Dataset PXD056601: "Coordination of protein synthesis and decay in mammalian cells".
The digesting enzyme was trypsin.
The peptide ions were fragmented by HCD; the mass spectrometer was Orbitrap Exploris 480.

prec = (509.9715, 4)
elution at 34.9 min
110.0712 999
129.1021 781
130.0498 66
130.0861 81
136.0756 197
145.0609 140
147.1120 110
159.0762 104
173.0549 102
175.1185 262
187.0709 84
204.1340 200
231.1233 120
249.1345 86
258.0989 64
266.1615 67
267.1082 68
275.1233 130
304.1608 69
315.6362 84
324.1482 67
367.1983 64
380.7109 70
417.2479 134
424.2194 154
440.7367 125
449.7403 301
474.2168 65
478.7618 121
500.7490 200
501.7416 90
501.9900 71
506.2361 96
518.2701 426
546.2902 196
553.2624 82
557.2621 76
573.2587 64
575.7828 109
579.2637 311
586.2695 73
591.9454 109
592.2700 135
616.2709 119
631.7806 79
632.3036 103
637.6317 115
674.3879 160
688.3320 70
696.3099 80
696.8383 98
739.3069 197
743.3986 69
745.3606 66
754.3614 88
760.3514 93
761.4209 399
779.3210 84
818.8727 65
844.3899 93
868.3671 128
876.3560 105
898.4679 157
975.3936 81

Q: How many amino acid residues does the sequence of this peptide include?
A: It contains 18 residues.

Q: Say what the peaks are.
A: 147.1120: y1, 204.1340: y2, 367.1983: y3, 424.2194: y4, 553.2624: y5, 868.3671: y8, 631.7806: y11(2+), 696.3099: y12(2+), 760.3514: y13(2+), 579.2637: y15(3+), 173.0549: b2, 129.1021: y1-H2O, 130.0861: y1-NH3, 145.0609: a2, 474.2168: internal-ESEK, 110.0712: immonium H, 136.0756: immonium Y

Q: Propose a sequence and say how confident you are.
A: DGESEKEHEKEGEEGYGK (99%)

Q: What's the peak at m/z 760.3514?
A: Assignment for m/z 760.3514: y13(2+), i.e. the last 13 residues (KEHEKEGEEGYGK), charge 2+.

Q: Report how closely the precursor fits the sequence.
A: Taking 509.9724 as the calculated m/z, the error equals -1.9 ppm.